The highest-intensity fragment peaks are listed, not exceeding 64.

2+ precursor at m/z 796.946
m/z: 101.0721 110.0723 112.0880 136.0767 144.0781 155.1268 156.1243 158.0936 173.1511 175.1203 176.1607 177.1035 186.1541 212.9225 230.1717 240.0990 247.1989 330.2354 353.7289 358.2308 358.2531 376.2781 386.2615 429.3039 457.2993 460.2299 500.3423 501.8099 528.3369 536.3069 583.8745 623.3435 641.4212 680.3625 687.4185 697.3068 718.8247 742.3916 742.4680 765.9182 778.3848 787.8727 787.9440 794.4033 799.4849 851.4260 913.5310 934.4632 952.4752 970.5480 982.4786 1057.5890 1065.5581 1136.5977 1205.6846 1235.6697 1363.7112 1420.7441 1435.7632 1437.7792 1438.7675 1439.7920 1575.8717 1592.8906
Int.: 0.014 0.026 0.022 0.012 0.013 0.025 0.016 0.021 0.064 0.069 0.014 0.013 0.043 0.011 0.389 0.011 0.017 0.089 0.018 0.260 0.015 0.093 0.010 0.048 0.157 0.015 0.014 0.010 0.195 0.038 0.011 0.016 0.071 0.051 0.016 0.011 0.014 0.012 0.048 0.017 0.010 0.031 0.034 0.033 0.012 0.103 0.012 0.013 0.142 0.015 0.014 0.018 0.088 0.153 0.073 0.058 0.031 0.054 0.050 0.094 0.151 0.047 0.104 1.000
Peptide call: [TMT6plex]-QVALTGNGSC[Carbamidomethyl]K[TMT6plex], probability 0.99
Elemental formula: C61[13C]8H119N17[15N]2O21S
Theoretical neutral mass: 1591.8758 Da
Intensity explained: 73%
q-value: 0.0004
Order taken from the database: none
Peaks accounted for: {"y1 +K[TMT6plex]": 376.2781, "y2 +C[Carbamidomethyl]": 536.3069, "y3 +S": 623.3435, "y4 +G": 680.3625, "y5 +N": 794.4033, "y6 +G": 851.4260, "y7 +T": 952.4752, "y8 +L": 1065.5581, "y9 +A": 1136.5977, "y10 +V": 1235.6697, "b1 +[TMT6plex]-Q": 358.2308, "b2 +V": 457.2993, "b3 +A": 528.3369, "b4 +L": 641.4212, "b5 +T": 742.4680, "b6 +G": 799.4849, "b7 +N": 913.5310, "b8 +G": 970.5480, "b9 +S": 1057.5890, "y7-H2O": 934.4632, "a1": 330.2354, "a2": 429.3039, "a3": 500.3423, "parent-H2O^2": 787.9440, "parent": 1592.8906, "immonium Q": 101.0721, "tag ion": 230.1717}

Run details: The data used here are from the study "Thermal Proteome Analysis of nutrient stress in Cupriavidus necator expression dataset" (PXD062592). The sample was prepared from Cupriavidus necator H16. Recorded for this sample: strain: H16; material: cells. Proteins were subjected to digestion with trypsin. Tandem mass spectra were obtained on Q Exactive. Note that fragments of known charge are reported as if singly charged.